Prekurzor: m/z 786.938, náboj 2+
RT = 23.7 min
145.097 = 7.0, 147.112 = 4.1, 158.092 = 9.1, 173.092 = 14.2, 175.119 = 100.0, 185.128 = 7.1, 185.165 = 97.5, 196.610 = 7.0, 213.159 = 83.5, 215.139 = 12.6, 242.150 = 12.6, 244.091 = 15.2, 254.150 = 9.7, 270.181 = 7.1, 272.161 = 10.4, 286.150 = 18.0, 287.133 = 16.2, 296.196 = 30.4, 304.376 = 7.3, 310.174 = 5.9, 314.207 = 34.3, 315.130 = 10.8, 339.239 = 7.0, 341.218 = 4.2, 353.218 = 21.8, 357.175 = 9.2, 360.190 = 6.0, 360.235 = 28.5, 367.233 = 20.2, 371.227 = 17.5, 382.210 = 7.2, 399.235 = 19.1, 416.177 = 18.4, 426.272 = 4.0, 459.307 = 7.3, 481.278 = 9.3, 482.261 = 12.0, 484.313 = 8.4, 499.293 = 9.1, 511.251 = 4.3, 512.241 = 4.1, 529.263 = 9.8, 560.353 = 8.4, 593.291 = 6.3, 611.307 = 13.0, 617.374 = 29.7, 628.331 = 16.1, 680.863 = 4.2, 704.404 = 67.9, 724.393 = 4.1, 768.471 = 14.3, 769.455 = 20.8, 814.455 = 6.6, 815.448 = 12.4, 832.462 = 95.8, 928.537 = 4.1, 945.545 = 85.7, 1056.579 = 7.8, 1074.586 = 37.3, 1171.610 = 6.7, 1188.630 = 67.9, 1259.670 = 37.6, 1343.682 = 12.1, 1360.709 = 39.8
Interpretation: no confident match
Neutral mass: 1571.861 Da

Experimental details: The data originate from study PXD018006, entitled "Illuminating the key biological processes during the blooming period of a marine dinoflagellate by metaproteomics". Source organism: Prorocentrum donghaiense. Trypsin digestion, Strata-X C18 desalting, high-pH reversed-phase fractionation into 10 fractions, each analysed twice by nano-LC-MS/MS on a Q Exactive HF, data-dependent top-30 acquisition, label-free. Proteolytic enzyme: trypsin. Tandem mass spectra were obtained on Q Exactive HF by means of HCD fragmentation.